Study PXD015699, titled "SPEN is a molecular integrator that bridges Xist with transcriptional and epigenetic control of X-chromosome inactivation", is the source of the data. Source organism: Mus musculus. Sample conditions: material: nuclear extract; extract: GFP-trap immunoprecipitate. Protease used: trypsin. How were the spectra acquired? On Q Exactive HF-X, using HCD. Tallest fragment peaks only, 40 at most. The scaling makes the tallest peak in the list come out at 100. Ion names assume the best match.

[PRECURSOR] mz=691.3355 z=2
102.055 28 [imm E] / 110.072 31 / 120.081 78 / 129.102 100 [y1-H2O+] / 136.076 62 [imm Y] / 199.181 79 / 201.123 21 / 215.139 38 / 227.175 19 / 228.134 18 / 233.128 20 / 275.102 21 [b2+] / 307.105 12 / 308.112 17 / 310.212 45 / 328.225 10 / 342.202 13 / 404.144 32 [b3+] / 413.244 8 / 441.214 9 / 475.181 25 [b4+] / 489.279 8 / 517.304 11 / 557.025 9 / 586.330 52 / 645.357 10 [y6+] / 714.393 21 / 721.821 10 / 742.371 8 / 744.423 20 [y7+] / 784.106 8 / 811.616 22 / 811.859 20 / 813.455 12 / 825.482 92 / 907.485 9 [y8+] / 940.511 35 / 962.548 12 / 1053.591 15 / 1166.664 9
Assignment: [-17.0265]-QYEAYVQALEGK, 99%
Mods: cyclisation to pyroglutamate on the N-terminus
Molecular formula: C63H92N14O21
Monoisotopic mass: 1380.6561 Da
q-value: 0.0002
Organism: Mus musculus
Order not shown by the fragments: Q1-Y2, Q7-K12